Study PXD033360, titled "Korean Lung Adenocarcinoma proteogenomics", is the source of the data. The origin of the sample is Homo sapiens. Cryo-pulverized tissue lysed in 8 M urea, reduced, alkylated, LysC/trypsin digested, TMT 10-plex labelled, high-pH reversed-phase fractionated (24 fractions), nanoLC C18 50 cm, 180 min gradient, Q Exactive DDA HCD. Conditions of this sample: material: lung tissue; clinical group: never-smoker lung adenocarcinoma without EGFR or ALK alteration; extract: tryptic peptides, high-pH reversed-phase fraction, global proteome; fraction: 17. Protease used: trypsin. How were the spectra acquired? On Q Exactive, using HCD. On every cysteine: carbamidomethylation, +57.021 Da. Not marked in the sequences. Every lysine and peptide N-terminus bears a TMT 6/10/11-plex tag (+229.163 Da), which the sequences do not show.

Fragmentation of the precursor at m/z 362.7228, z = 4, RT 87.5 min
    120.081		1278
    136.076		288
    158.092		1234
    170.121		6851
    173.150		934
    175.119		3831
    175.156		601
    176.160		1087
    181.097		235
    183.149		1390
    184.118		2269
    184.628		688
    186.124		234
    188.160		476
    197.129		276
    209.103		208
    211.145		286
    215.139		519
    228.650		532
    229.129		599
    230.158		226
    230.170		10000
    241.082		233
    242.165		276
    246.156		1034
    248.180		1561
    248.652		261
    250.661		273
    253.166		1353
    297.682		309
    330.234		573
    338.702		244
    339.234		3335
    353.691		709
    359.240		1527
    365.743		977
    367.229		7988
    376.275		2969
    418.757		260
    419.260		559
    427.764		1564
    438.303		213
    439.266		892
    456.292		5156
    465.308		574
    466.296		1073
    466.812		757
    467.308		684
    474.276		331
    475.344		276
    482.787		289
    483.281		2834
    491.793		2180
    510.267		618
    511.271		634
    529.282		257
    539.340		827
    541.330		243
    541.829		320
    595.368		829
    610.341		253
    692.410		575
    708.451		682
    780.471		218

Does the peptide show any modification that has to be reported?
None to report.

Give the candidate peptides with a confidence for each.
1) HVQELRPIAR (high, 99%)

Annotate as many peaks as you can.
230.170: intact tag | 367.229: b1+ | 456.292: y4+ | 175.119: y1+ | 339.234: a1+ | 483.281: y8-NH3++ | 184.118: b1++ | 491.793: y8++ | 427.764: y7++ | 359.240: y3+ | 183.149: int(PI-CO) | 158.092: y1-NH3+ | 466.296: b2+ | 246.156: y2+ | 439.266: y4-NH3+ | 595.368: y5-NH3+ | 353.691: b4-NH3++ | 708.451: y6-NH3+ | 229.129: y2-NH3+ | 228.650: y4++ | 541.829: y9++ iso1 | 297.682: b3++ | 482.787: y8-H2O++ | 211.145: int(PI) | 418.757: y7-H2O++ | 541.330: y9++ | 438.303: a2+

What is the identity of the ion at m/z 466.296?
Assignment for m/z 466.296: b2+, i.e. the first 2 residues (HV), charge 1+.

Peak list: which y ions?
y1, y2, y3, y4, y7, y8 and y9.

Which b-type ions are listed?
b1, b2 and b3.